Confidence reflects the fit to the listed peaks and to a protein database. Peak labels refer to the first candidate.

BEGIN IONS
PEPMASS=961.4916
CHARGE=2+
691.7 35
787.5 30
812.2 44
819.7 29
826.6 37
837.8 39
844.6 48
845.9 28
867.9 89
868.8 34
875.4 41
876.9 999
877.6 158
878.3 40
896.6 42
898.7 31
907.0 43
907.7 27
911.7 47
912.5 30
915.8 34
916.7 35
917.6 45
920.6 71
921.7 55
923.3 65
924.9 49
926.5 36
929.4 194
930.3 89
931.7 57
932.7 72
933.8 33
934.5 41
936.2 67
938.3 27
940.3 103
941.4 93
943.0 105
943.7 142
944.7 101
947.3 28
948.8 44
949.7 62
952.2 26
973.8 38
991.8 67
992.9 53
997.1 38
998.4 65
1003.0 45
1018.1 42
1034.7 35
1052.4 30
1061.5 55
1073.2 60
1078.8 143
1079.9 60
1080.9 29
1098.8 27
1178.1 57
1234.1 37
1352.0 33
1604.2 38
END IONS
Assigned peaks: y7 = 691.7, y8 = 819.7, b9-H2O = 826.6, b9 = 844.6, y18^2+ = 876.9, y9 = 920.6, b10 = 931.7, y10-H2O = 973.8, y10 = 991.8, y10 13C = 992.9, y11 = 1078.8, y11 13C = 1079.9, y14 = 1352.0
Plausible peptides:
1) AVPSSESSVSATQATTVATK (confidence 0.90)
Modified residues: none
Chemical formula: C79H136N22O33
Monoisotopic mass: 1920.9640 Da
Share of listed intensity explained: 37%
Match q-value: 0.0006
Observed mass: 1920.969 Da
Order not fixed by the main ion series: A1-V2, P3-E6, S7-V9, A14-K20

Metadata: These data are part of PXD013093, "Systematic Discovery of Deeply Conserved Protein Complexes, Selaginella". organism=Selaginella moellendorffii. Sample details: run type: fraction series; material: green tissue; extract: native protein extract, size exclusion chromatography; fraction: SEC fraction 23. The sample was digested using trypsin. Data acquired on Orbitrap Fusion Lumos. Low-resolution MS/MS; allow 0.5 m/z on fragment masses.